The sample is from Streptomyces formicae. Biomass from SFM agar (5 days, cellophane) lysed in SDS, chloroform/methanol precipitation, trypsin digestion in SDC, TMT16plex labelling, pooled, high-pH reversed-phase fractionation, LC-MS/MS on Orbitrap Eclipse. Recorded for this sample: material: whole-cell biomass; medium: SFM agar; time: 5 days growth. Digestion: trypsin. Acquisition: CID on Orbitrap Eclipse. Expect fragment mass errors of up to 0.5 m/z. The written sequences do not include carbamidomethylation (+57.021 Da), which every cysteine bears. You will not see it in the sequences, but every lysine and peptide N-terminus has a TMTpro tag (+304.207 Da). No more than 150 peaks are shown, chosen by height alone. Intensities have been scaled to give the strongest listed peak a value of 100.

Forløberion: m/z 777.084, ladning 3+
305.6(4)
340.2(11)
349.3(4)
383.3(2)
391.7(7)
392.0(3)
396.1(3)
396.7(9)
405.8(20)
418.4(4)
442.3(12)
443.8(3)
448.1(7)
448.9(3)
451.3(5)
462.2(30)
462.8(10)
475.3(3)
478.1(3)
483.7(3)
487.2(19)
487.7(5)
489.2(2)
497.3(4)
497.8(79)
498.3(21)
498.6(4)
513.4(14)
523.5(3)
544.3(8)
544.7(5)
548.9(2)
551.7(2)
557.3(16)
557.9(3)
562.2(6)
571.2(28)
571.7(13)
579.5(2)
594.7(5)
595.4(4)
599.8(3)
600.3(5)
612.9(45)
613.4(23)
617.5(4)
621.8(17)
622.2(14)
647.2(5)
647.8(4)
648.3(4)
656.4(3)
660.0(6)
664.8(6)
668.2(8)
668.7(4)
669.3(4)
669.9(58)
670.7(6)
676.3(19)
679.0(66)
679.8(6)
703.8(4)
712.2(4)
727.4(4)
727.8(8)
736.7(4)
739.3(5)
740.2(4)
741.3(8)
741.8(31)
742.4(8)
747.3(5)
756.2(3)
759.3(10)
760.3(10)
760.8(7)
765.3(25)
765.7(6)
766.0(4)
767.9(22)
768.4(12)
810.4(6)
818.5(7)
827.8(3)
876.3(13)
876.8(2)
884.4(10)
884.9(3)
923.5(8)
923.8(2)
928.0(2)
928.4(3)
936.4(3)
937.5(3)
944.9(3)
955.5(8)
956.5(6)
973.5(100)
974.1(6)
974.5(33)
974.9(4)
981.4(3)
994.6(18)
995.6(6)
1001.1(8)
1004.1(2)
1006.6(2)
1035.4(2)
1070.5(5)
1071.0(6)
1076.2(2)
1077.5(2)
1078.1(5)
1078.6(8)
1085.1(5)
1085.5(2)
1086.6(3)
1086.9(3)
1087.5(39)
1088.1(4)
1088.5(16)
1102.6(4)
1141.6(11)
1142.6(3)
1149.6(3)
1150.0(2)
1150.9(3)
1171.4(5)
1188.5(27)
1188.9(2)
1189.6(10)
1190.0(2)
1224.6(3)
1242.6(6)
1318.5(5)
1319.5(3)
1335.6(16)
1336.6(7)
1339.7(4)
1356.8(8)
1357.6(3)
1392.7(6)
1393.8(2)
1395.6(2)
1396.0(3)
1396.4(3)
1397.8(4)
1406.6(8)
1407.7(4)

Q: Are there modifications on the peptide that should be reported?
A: No reportable modification.

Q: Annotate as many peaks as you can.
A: 405.8 is b5++, 442.3 is b1, 462.2 is b6++, 475.3 is y3, 487.2 is y8++, 497.8 is b7++, 513.4 is b2, 562.2 is y4, 571.2 is b8++, 612.9 is b9-H2O++, 621.8 is b9++, 668.2 is y11++, 669.9 is b10-H2O++, 676.3 is y5, 679.0 is b10++, 703.8 is y12++, 727.8 is b11++, 810.4 is b5, 876.3 is y7, 884.4 is b14++, 923.5 is b6, 973.5 is y8, 994.6 is b7, 995.6 is b7 13C, 1087.5 is y9, 1141.6 is b8, 1142.6 is b8 13C, 1188.5 is y10, 1242.6 is b9, 1335.6 is y11, 1336.6 is y11 13C, 1356.8 is b10, 1406.6 is y12, 1407.7 is y12 13C

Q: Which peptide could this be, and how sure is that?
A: HAPSLLAFTNPTVNSYHR
Probability correct: 99%

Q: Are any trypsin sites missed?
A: None present.

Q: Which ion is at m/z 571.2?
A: m/z 571.2 = b8++; the first 8 residues (HAPSLLAF), charge 2+.

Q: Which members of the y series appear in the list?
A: y3, y4, y5, y7, y8, y9, y10, y11 and y12.

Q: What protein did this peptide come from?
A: Glutamine synthetase (KY5_2186, A0A291Q6Z0), residues 304 to 321; it is shared, with other genes numbering 1.